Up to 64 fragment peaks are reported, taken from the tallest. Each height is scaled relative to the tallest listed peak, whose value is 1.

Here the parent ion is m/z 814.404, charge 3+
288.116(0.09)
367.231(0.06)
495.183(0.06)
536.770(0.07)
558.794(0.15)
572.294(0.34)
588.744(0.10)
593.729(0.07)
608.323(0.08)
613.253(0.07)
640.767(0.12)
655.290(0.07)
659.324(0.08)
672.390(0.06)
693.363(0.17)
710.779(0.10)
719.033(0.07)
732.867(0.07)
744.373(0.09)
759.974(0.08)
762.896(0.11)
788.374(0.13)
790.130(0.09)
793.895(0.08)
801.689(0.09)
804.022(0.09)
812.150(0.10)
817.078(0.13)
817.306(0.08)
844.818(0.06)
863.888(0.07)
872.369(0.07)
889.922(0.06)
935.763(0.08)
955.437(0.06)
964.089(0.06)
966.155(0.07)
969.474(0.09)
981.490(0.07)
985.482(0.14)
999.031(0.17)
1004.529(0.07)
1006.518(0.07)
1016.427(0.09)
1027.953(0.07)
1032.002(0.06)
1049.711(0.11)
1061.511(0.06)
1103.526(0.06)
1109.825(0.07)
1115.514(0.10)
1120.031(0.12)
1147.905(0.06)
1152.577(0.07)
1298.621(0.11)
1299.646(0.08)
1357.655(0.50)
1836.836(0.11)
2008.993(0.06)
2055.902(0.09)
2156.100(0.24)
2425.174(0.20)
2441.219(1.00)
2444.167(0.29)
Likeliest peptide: ASQC(cam)PHIVHIVDVYENLYAGR, probability 60%
Ion assignments:
b(10)^2: 572.294
y(6): 693.363
y(8): 985.482
b(18)-17^2: 1061.511
y(11): 1298.621
b(12): 1357.655

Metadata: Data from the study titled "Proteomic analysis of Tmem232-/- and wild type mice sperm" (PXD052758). The sample was obtained from Mus musculus. Sample conditions: material: sperm from caudal epididymis; time: 8 weeks old; multiplexed genotypes: Tmem232 knockout and wild type. Protein digestion was performed with trypsin. The measurements were made on timsTOF Pro. Fragment peaks have been charge-reduced to 1+ wherever their charge could be determined.